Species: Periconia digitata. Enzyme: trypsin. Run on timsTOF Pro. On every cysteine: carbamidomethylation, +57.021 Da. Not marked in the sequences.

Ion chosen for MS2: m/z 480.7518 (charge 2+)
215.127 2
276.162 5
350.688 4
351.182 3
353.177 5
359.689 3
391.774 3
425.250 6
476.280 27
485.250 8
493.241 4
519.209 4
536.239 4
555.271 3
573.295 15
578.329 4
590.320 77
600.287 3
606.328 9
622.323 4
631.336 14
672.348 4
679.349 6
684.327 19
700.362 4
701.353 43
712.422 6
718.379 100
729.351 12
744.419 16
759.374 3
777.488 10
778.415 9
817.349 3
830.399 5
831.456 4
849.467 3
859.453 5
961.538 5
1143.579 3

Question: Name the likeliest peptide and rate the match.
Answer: ELQNSITR
Reliability: almost certain, 99%

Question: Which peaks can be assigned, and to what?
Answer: y2 276.16 | y6-H2O++ 350.69 | y6-NH3++ 351.18 | b3-H2O 353.18 | y6++ 359.69 | y4 476.28 | y5-NH3 573.30 | y5 590.32 | y6-H2O 700.36 | y6-NH3 701.35 | y6 718.38 | y7 831.46

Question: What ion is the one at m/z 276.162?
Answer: That peak, m/z 276.162, is y2: the last 2 residues (TR), charge 1+.